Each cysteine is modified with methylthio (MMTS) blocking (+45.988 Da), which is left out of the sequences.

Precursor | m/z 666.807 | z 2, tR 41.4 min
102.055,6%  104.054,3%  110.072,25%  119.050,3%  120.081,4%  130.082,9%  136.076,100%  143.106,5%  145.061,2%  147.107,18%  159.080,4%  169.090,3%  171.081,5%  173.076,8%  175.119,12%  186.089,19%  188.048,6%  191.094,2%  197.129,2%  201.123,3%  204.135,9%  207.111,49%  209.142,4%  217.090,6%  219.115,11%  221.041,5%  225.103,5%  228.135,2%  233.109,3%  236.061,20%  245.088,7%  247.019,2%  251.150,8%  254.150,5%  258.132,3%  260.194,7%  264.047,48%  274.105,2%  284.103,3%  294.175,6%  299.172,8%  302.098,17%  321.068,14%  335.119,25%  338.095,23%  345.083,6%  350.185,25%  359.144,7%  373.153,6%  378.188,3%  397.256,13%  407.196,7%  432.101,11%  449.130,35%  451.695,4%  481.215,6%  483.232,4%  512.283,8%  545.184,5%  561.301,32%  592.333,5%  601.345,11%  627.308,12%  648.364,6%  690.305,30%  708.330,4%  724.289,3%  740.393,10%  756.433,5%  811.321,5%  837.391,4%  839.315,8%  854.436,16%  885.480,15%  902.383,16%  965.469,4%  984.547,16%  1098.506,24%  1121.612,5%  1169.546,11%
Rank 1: YADENLDDHIK
Certainty: almost certain
Mods: none; Elemental formula: C57H85N15O22; Explained intensity: 32%; Precursor neutral mass: 1331.599 Da; Residues whose order the peaks leave open: D3-E4, I10-K11
Ion assignments: 102.06 (imm E), 110.07 (imm H), 136.08 (imm Y), 207.11 (a2), 260.19 (y2), 397.26 (y3), 483.23 (y8-H2O^2+), 512.28 (y4), 627.31 (y5), 740.39 (y6), 854.44 (y7), 965.47 (y8-H2O), 1098.51 (y9), 1169.55 (y10)

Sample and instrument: Sample: Gallus gallus. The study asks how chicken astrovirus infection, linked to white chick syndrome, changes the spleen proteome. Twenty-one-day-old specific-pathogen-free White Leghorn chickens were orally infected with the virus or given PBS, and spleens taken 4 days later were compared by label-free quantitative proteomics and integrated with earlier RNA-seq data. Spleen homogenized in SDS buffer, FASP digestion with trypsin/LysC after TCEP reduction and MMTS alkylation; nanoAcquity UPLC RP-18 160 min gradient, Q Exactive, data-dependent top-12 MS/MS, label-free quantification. The sample: strain: specific-pathogen-free White Leghorn; material: spleen; time: 4 days post-infection. Digested with trypsin. The instrument used was Q Exactive.